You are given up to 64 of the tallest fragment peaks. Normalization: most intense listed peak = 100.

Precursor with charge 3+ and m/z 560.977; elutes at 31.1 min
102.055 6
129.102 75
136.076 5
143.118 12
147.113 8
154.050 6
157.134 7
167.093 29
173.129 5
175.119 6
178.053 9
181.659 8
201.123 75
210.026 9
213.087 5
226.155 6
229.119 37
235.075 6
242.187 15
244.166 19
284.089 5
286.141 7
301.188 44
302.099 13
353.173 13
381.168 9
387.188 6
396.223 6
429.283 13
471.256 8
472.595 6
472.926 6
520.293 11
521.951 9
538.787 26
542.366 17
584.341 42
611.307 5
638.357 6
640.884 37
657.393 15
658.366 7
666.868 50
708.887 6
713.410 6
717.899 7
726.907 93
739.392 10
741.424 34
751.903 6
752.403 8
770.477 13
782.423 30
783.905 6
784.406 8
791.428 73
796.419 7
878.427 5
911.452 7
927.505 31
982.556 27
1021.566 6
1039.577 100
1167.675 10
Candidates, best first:
1. VEGDLKGPDIDIKGPK, probability 0.98
Theoretical neutral mass: 1679.9094 Da; Intensity explained: 69%; Backbone bonds with an ion: 15 of 15; Source protein: AHNAK nucleoprotein (Ahnak, E9Q616); Protein positions: 1343-1358; Stretches of unproven order: none
Peak annotations: {"147.113": "y_1", "244.166": "y_2", "301.188": "y_3", "429.283": "y_4", "542.366": "y_5", "657.393": "y_6", "770.477": "y_7", "982.556": "y_9", "1039.577": "y_10", "520.293": "y_10^2+", "1167.675": "y_11", "584.341": "y_11^2+", "640.884": "y_12^2+", "726.907": "y_14^2+", "791.428": "y_15^2+", "229.119": "b_2", "286.141": "b_3", "796.419": "b_8", "911.452": "b_9", "129.102": "y_1-18", "226.155": "y_2-18", "1021.566": "y_10-18", "717.899": "y_14-18^2+", "782.423": "y_15-18^2+", "201.123": "a_2", "213.087": "internal PD", "242.187": "internal LK", "284.089": "internal EGD-18", "302.099": "internal EGD", "102.055": "imm E"}

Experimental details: In terms of species, the sample is from Mus musculus. Conditions of this sample: material: keratinocytes; genotype: Cre-inducible TurboID-MAP3K1 transgenic. Digest: trypsin. Acquired on Orbitrap Eclipse with HCD.